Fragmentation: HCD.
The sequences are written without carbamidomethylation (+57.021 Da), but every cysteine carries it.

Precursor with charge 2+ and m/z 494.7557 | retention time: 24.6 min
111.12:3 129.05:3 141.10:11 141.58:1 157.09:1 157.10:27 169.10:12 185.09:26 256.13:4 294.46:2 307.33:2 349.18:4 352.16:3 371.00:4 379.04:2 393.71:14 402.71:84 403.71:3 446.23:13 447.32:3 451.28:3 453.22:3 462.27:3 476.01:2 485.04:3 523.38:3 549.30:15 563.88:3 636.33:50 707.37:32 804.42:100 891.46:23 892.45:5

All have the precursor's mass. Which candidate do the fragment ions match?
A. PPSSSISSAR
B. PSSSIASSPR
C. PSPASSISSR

C, peptide PSPASSISSR. Matches (b and y ions) = 3 for A, 5 for B and 10 for C.

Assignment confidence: 0.99
Fragment ions:
y8	804.42
y8^2+	402.71
y6	636.33
y7	707.37
a2	157.10
b2	185.09
y9	891.46
y5	549.30
y8-H2O^2+	393.71
y9^2+	446.23
internal PA	169.10
internal PA-CO	141.10
internal SPA	256.13
y3	349.18
y4	462.27